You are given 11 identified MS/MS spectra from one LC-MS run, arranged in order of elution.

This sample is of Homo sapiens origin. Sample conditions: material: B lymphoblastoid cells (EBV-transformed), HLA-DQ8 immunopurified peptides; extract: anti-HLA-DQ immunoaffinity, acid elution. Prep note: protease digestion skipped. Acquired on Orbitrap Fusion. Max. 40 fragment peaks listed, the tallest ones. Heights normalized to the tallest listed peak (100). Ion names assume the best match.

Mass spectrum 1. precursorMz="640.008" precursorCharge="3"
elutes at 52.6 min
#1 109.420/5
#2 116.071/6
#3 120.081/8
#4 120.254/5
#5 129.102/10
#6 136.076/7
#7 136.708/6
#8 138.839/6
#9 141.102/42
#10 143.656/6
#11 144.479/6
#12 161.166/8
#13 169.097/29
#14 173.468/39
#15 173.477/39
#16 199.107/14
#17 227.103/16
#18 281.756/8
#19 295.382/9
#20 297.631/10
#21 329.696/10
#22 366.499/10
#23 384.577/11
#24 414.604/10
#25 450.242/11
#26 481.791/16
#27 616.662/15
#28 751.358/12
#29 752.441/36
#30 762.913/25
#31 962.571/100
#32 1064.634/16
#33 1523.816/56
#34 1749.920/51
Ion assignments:
imm(Y): 136.08
a2: 141.10
b2: 169.10
internal-TP: 199.11
internal-PE: 227.10
y8^2: 481.79
y6: 752.44
y8: 962.57
y13: 1523.82
y15: 1749.92
Best match: APPEPEYATPIVERHVL (prob. 90%)

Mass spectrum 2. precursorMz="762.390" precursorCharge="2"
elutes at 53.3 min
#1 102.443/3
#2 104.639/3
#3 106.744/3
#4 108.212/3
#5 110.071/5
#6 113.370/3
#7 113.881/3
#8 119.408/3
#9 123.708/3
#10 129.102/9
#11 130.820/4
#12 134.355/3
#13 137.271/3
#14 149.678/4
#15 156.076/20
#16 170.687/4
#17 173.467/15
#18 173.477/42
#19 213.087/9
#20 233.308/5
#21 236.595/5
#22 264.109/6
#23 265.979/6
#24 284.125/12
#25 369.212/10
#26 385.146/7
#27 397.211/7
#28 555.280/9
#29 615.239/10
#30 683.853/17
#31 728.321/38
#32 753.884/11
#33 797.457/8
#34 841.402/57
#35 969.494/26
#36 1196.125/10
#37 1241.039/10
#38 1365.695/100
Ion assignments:
imm(H): 110.07
y1: 156.08
internal-PD: 213.09
internal-APD: 284.13
y3: 385.15
internal-PDAL: 397.21
b6: 555.28
y5: 615.24
y6: 728.32
precursor-NH3^2: 753.88
y7: 841.40
y8: 969.49
y12: 1365.70
Best match: SAPDALKIITENDH (prob. 99%)

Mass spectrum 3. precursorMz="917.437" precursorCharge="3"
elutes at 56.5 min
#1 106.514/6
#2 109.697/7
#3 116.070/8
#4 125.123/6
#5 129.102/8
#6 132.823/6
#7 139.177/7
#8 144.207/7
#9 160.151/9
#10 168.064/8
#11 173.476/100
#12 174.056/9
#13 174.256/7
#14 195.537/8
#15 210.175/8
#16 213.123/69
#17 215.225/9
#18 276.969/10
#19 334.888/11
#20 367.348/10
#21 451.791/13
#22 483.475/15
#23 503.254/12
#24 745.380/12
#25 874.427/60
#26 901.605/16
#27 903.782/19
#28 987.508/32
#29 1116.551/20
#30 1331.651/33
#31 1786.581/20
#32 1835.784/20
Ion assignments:
y4: 503.25
y6: 745.38
y7: 874.43
y8: 987.51
y9: 1116.55
y11: 1331.65
Best match: GDQM[+15.9949]AQKSQSTQISQELEELRAEQ (prob. 90%)

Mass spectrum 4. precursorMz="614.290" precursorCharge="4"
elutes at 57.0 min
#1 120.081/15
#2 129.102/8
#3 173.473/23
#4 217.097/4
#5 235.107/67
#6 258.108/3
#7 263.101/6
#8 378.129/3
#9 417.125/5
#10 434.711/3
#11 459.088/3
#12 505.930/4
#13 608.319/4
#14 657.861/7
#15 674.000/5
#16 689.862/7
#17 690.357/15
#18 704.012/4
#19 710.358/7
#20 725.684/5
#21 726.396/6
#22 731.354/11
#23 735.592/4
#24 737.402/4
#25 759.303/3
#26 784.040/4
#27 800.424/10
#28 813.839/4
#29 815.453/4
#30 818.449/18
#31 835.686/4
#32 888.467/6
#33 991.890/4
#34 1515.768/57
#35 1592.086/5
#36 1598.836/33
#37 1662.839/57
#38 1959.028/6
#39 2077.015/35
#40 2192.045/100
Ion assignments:
imm(F): 120.08
a2: 235.11
b2: 263.10
b3: 378.13
internal-DGDE: 417.13
y12^3: 505.93
y11-CH4SO^2: 657.86
y16^3: 674.00
y11^2: 689.86
y5: 690.36
y18^3: 731.35
y6: 818.45
y14^2: 888.47
y12: 1515.77
y13-CH4SO: 1598.84
y13: 1662.84
y17: 2077.02
y18: 2192.05
Best match: DFDGDEIFHVDM[+15.9949]AKKETVWR (prob. 90%)

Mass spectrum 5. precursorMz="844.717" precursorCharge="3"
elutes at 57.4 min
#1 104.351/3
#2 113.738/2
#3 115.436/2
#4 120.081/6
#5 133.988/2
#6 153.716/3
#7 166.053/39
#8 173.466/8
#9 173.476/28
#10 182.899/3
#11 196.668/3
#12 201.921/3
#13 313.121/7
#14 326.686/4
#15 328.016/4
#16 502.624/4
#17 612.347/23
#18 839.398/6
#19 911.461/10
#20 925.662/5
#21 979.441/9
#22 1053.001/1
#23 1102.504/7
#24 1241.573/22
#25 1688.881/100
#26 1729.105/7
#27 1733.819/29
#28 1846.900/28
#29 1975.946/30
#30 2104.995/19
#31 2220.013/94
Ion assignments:
imm(F): 120.08
y1: 166.05
y2: 313.12
b5: 612.35
b8: 911.46
b19^2: 1053.00
b11: 1241.57
b16: 1733.82
b17: 1846.90
b18: 1975.95
b19: 2105.00
b20: 2220.01
Best match: LDRNLPSDSQDLGQHGLEEDFM[+15.9949] (prob. 90%)

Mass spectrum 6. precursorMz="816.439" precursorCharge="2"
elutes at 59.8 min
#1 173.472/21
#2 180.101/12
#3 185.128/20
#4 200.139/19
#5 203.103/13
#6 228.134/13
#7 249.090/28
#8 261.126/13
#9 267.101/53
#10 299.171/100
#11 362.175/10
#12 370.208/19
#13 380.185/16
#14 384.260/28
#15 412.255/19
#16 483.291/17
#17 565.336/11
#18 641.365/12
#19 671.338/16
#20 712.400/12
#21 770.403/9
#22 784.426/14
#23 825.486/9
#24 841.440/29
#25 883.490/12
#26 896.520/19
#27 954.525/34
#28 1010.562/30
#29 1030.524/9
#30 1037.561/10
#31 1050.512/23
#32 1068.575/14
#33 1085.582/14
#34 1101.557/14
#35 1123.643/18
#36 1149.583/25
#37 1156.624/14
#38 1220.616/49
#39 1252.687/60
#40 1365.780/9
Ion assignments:
b2: 185.13
internal-KA: 200.14
y2-CH4SO: 203.10
internal-NI: 228.13
y2-H2O: 249.09
internal-IM[+15.9949]: 261.13
y2: 267.10
b3: 299.17
y3-H2O: 362.18
internal-ANIA: 370.21
y3: 380.19
a4: 384.26
b4: 412.26
b5: 483.29
b6-NH3: 565.34
b8: 825.49
b9: 896.52
b10: 1010.56
y9: 1050.51
y10-CH4SO: 1085.58
b11: 1123.64
y10: 1149.58
y11-CH4SO: 1156.62
y11: 1220.62
b12: 1252.69
b13: 1365.78
Best match: LANIAVDKANLEIM[+15.9949]T (prob. 99%)

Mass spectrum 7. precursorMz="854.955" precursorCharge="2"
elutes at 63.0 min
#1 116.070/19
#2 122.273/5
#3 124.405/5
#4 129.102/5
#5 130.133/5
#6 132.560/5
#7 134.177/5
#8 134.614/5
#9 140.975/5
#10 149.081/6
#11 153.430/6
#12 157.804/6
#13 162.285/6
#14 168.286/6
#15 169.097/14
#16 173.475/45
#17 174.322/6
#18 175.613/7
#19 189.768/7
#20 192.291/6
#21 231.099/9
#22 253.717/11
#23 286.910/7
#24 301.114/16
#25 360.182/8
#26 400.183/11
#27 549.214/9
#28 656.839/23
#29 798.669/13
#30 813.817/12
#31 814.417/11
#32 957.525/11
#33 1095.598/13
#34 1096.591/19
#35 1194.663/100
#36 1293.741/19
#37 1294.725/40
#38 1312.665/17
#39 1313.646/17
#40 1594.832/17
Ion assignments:
y1: 116.07
b2: 169.10
y2: 231.10
internal-QGD: 301.11
internal-VQGD: 400.18
y12-H2O^2: 656.84
b10: 1095.60
b11: 1194.66
b12: 1293.74
y12-H2O: 1312.67
y12-NH3: 1313.65
Best match: APLPQDRGFLVVQGDP (prob. 90%)

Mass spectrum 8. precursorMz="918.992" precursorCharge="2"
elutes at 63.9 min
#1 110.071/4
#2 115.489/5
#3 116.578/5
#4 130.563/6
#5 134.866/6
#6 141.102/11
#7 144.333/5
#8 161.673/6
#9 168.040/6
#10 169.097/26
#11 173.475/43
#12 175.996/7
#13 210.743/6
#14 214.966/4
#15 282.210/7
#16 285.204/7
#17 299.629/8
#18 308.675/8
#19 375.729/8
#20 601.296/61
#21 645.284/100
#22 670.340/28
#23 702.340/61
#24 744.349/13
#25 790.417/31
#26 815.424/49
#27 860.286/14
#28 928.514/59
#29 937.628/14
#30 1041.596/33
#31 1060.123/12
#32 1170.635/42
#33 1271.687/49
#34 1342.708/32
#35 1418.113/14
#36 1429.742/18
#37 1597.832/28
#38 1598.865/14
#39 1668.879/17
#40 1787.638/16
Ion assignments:
a2: 141.10
b2: 169.10
y5: 601.30
y6: 702.34
y15-H2O^2: 790.42
y7: 815.42
y8: 928.51
y9: 1041.60
y10: 1170.64
y11: 1271.69
y12: 1342.71
y13: 1429.74
y15: 1597.83
y16: 1668.88
Best match: APAPASATEILLTPAREE (prob. 99%)

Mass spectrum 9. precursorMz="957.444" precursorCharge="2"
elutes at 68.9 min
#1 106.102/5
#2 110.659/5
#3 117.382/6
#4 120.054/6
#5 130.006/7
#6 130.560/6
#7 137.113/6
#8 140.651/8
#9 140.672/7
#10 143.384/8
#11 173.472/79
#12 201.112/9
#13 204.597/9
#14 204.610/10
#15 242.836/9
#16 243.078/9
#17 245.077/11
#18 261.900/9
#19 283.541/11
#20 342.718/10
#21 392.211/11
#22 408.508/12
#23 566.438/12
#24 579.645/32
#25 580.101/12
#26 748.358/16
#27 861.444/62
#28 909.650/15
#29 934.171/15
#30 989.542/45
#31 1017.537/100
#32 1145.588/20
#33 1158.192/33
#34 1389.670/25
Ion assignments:
b6: 748.36
b7: 861.44
a9: 989.54
b9: 1017.54
b10: 1145.59
b12: 1389.67
Best match: YDREALLGVQEDVDEY (prob. 90%)

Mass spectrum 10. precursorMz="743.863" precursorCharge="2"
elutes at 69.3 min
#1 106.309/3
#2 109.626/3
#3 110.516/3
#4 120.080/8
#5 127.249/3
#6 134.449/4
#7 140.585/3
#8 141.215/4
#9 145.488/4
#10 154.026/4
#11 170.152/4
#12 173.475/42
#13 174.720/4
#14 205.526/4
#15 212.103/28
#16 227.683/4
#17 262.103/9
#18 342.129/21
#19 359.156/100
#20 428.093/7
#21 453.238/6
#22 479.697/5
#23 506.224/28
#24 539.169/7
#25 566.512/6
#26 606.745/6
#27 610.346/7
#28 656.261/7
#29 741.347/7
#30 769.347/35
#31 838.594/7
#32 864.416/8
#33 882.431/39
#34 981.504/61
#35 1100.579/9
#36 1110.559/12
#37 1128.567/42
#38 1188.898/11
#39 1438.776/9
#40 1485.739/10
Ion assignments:
imm(F): 120.08
internal-PN: 212.10
y2: 262.10
y3-NH3: 342.13
y3: 359.16
y4: 506.22
b7: 656.26
a8: 741.35
b8: 769.35
b9-H2O: 864.42
b9: 882.43
b10: 981.50
a11: 1100.58
b11-H2O: 1110.56
b11: 1128.57
Best match: TDHGSTGILVFPNE (prob. 90%)

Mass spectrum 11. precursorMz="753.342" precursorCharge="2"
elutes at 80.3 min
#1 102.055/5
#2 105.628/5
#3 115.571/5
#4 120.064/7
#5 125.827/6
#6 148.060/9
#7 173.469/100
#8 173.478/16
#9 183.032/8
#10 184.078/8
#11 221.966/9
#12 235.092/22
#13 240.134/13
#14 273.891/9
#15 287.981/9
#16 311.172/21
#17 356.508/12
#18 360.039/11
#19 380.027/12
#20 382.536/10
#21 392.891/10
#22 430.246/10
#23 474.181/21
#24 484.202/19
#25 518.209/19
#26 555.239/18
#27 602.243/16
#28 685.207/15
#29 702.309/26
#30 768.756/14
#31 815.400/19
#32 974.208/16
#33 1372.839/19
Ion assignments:
a1: 102.06
y1: 148.06
y2: 235.09
internal-PAA: 240.13
internal-PAAA: 311.17
y4-H2O: 474.18
b5: 484.20
b6: 555.24
y5-H2O: 602.24
b7: 702.31
Best match: EDPAAAFLAQQESE (prob. 90%)